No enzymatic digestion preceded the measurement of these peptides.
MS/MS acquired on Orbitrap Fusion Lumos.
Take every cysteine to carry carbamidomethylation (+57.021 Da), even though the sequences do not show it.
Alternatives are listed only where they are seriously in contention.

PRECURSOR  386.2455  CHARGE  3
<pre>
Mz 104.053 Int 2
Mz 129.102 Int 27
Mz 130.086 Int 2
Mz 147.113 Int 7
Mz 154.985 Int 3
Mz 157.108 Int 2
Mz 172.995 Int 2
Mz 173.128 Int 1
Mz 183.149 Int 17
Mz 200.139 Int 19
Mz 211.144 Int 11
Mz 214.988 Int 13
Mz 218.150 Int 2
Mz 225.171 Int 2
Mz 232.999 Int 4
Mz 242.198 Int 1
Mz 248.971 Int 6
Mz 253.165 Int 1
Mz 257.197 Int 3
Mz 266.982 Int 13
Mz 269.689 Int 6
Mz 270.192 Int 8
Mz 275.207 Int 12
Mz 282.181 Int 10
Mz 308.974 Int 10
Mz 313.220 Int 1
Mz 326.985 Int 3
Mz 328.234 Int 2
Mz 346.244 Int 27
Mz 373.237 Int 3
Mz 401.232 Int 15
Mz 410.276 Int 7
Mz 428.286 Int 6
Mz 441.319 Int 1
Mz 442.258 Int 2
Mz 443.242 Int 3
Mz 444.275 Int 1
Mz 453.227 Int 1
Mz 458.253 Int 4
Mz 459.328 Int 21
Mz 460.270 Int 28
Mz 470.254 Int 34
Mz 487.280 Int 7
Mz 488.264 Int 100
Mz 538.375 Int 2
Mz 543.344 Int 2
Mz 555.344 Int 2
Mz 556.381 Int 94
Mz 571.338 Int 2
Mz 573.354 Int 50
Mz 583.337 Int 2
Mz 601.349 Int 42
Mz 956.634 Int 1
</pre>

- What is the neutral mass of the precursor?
  1155.715 Da, calculated as (m/z − 1.00728) × 3.

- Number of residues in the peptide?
  It contains 10 residues.

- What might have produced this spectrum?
  RLMSLPIAKK, secure, 99%

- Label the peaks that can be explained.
  - 104.053: Imm-M
- 129.102: y1-18
- 130.086: y1-17
- 147.113: y1
- 183.149: int(LP-28)
- 200.139: int(AK)
- 211.144: int(LP)
- 242.198: a2
- 253.165: b2-17
- 257.197: y2-18
- 270.192: b2
- 275.207: y2
- 282.181: int(PIA)
- 328.234: y3-18
- 346.244: y3
- 373.237: a3
- 401.232: b3
- 410.276: int(PIAK)
- 441.319: y4-18
- 444.275: y8^2
- 459.328: y4
- 460.270: a4
- 470.254: b4-18
- 488.264: b4
- 556.381: y5
- 573.354: a5
- 583.337: b5-18
- 601.349: b5

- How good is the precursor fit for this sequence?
  Computed m/z 386.2460, giving -1.3 ppm error.

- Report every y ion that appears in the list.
  y1, y2, y3, y4, y5 and y8.

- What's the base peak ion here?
  Assignment for m/z 488.264: b4, i.e. the first 4 residues (RLMS), charge 1+.

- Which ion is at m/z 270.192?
  mz=270.192; ion=b2; description=the first 2 residues (RL), charge 1+